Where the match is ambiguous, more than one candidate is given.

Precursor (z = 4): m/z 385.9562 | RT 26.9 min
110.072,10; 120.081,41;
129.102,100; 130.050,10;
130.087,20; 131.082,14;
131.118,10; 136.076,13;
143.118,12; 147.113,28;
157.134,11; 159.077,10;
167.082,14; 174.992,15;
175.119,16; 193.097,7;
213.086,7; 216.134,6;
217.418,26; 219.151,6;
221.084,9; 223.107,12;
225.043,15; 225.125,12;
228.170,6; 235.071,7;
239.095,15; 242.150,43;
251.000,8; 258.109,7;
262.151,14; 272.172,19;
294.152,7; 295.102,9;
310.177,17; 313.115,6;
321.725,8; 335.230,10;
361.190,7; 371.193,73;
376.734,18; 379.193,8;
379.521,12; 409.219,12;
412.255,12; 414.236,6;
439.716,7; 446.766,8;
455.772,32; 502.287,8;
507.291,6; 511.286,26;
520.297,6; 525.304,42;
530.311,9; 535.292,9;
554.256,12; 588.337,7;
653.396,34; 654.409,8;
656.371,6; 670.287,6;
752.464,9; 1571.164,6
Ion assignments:
129.102 y1-H2O
371.193 b3
242.150 b2
525.304 y4
653.396 y5
455.772 y8++
147.113 y1
511.286 y9-H2O++
130.087 y1-NH3
376.734 y6++
310.177 y2
131.082 internal SA-CO
136.076 immonium Y
225.125 b2-NH3
412.255 y7++
159.077 internal SA
752.464 y6
446.766 y8-H2O++
258.109 internal QE
507.291 y4-H2O
216.134 internal KS
520.297 y9++
228.170 internal VK
Ranked matches:
#1 LQEMESAVKSKYK (confidence 0.99)
Elemental formula: C67H113N17O22S
Precursor mass error: -0.6 ppm
Explained intensity: 55%
Bond coverage: 10 of 12
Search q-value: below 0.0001
Species: Mus musculus
Order not fixed by the main ion series: L1-Q2, S10-K11

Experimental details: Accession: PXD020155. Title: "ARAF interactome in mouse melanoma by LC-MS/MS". Derived from Mus musculus. Sample conditions: strain: NRAS-mutated mouse melanoma cells; material: cultured melanoma cells; medium: HAM F-12 with 10% fetal bovine serum; extract: anti-ARAF immunoprecipitation, on-bead tryptic digest. Proteins were cut into peptides with trypsin. Spectra were recorded on Q Exactive HF-X using HCD fragmentation.